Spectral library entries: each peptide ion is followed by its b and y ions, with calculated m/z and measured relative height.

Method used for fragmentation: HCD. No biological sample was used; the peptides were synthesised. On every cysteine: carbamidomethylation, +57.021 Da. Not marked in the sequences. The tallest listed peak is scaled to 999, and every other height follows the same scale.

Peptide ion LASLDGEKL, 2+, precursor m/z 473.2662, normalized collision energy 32
132.102 | 120 [y1]
185.128 | 589 [b2]
260.197 | 470 [y2]
272.160 | 160 [b3]
337.690 | 20 [y6(2+)]
389.239 | 50 [y3]
407.719 | 30 [b8(2+)]
446.261 | 380 [y4]
561.288 | 490 [y5]
674.372 | 180 [y6]
761.404 | 999 [y7]
814.430 | 130 [b8]
832.441 | 569 [y8]

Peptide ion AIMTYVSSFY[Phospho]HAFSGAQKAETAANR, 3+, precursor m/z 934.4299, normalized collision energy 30
175.119 | 80 [y1]
185.128 | 340 [b2]
316.169 | 110 [b3]
417.217 | 200 [b4]
430.733 | 50 [y8(2+)]
431.236 | 110 [y4]
532.284 | 80 [y5]
661.326 | 150 [y6]
675.842 | 60 [y13(2+)]
679.348 | 80 [b6]
711.360 | 60 [y14(2+)]
732.363 | 210 [y7]
779.890 | 130 [y15(2+)]
860.458 | 80 [y8]
901.404 | 120 [y16(2+)]
974.939 | 170 [y17(2+)]
1018.455 | 350 [y18(2+)]
1061.971 | 999 [y19(2+)]
1111.505 | 509 [y20(2+)]
1116.576 | 60 [y11]
1193.037 | 360 [y21(2+)]
1203.608 | 100 [y12]
1243.560 | 280 [y22(2+)]
1309.081 | 130 [y23(2+)]
1350.676 | 60 [y13]
1421.713 | 60 [y14]

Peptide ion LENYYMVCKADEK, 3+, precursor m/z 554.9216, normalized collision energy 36
147.113 | 543 [y1]
243.134 | 803 [b2]
276.155 | 565 [y2]
357.177 | 109 [b3]
425.210 | 65 [y7(2+)]
462.219 | 478 [y4]
490.731 | 130 [y8(2+)]
520.240 | 22 [b4]
572.262 | 217 [y9(2+)]
590.314 | 434 [y5]
653.794 | 152 [y10(2+)]
710.815 | 43 [y11(2+)]
750.345 | 999 [y6]
849.413 | 999 [y7]
980.454 | 956 [y8]
1143.517 | 565 [y9]
1306.581 | 43 [y10]

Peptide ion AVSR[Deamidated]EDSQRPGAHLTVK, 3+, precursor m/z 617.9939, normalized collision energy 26
147.113 | 20 [y1]
171.113 | 300 [b2]
258.145 | 50 [b3]
415.230 | 10 [b4]
489.796 | 30 [y9(2+)]
544.273 | 20 [b5]
553.825 | 20 [y10(2+)]
597.341 | 130 [y11(2+)]
654.855 | 210 [y12(2+)]
719.376 | 569 [y13(2+)]
797.918 | 120 [y14(2+)]
822.483 | 40 [y8]
841.434 | 999 [y15(2+)]

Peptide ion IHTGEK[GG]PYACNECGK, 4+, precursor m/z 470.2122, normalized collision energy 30
147.113 | 210 [y1]
204.134 | 360 [y2]
251.150 | 999 [b2]
269.635 | 50 [b5(2+)]
352.198 | 240 [b3]
364.165 | 789 [y3]
384.144 | 70 [y6(2+)]
390.704 | 430 [b6(2+)]
409.219 | 80 [b4]
439.230 | 130 [b7(2+)]
493.208 | 370 [y4]
520.762 | 549 [b8(2+)]
538.262 | 420 [b5]
549.721 | 689 [y9(2+)]
556.280 | 440 [b9(2+)]
607.250 | 779 [y5]
636.296 | 80 [b10(2+)]
767.281 | 280 [y6]
780.400 | 260 [b6]
838.318 | 310 [y7]
1001.382 | 160 [y8]
1040.516 | 90 [b8]
1111.553 | 80 [b9]

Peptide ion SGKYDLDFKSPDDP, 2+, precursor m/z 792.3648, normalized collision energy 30
116.071 | 30 [y1]
145.061 | 20 [b2]
273.156 | 410 [b3]
436.219 | 609 [b4]
530.209 | 999 [y5]
551.246 | 460 [b5]
571.280 | 30 [b10(2+)]
619.806 | 40 [b11(2+)]
658.304 | 310 [y6]
664.330 | 400 [b6]
720.338 | 210 [y12(2+)]
748.849 | 60 [y13(2+)]
779.357 | 480 [b7]
805.373 | 470 [y7]
920.400 | 260 [y8]
926.425 | 240 [b8]
1033.484 | 210 [y9]
1054.520 | 370 [b9]
1148.511 | 360 [y10]
1311.574 | 370 [y11]